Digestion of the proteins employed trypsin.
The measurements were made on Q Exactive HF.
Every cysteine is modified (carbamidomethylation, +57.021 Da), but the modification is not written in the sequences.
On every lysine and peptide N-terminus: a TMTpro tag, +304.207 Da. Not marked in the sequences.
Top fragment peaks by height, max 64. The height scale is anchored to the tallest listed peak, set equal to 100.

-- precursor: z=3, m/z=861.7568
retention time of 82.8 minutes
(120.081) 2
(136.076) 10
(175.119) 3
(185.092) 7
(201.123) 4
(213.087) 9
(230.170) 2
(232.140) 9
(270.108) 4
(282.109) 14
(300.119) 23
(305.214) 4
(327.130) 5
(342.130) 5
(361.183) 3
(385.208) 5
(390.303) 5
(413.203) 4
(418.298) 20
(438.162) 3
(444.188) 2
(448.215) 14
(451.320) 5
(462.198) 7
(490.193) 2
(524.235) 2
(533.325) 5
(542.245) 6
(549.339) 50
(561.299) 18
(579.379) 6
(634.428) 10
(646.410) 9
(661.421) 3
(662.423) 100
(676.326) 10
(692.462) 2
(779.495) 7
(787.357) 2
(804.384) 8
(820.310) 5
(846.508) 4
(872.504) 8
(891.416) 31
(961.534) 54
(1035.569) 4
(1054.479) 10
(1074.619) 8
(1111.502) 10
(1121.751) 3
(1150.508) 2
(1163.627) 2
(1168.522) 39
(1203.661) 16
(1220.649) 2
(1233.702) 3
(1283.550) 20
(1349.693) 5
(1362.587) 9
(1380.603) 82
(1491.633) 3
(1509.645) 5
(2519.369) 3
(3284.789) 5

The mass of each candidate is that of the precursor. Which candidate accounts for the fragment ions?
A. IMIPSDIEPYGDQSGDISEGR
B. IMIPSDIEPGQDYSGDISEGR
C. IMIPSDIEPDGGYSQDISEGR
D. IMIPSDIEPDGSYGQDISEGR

Which one? C, IMIPSDIEPDGGYSQDISEGR. Number of matched b and y ions: 16 for A, 16 for B, 21 for C and 19 for D.

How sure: 99%
Matched peaks: [(175.119, "y1 +R"), (232.140, "y2 +G"), (361.183, "y3 +E"), (448.215, "y4 +S"), (561.299, "y5 +I"), (676.326, "y6 +D"), (804.384, "y7 +Q"), (891.416, "y8 +S"), (1054.479, "y9 +Y"), (1111.502, "y10 +G"), (1168.522, "y11 +G"), (1283.550, "y12 +D"), (1380.603, "y13 +P"), (1509.645, "y14 +E"), (418.298, "b1 +I"), (549.339, "b2 +M"), (662.423, "b3 +I"), (846.508, "b5 +PS"), (961.534, "b6 +D"), (1074.619, "b7 +I"), (1203.661, "b8 +E"), (787.357, "y7-NH3"), (1150.508, "y11-H2O"), (1362.587, "y13-H2O"), (1491.633, "y14-H2O"), (390.303, "a1"), (634.428, "a3"), (185.092, "int. PS"), (201.123, "int. IS"), (213.087, "int. PD"), (270.108, "int. PDG"), (282.109, "int. PSD-H2O"), (300.119, "int. PSD"), (327.130, "int. PDGG"), (342.130, "int. EPD"), (413.203, "int. IPSD"), (490.193, "int. PDGGY"), (542.245, "int. PSDIE"), (136.076, "imm Y"), (305.214, "intact tag")]